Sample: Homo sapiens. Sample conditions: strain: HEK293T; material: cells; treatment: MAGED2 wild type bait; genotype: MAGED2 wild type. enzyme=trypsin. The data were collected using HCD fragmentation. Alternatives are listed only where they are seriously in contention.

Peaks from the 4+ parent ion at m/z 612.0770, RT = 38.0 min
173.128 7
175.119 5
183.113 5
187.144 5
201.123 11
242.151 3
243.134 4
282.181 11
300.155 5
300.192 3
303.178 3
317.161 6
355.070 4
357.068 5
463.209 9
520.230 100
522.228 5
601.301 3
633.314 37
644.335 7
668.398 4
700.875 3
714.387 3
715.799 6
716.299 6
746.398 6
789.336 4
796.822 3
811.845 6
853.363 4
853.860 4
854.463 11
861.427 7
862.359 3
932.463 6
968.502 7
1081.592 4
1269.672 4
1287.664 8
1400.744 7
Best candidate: VTVMSTINPTKDLLADLIGC[+57.0215]QR - very high, 99%
Mods: carbamidomethylation on C20
Molecular formula: C104H181N29O34S2
Cleavages seen: 12 of 21
Protein match: Serine/threonine-protein kinase PRP4 homolog (PRP4K, Q13523)
Residues: 943-964
Precursor neutral mass: 2444.279 Da
Identified fragments:
175.119 → y1
303.178 → y2
463.209 → y3
520.230 → y4
633.314 → y5
317.161 → y5++
746.398 → y6
861.427 → y7
932.463 → y8
201.123 → b2
300.192 → b3
1287.664 → b12
644.335 → b12++
1400.744 → b13
700.875 → b13++
183.113 → b2-H2O
282.181 → b3-H2O
601.301 → b6-H2O
714.387 → b7-H2O
173.128 → a2
300.155 → int(LAD)
668.398 → int(PTKDLL)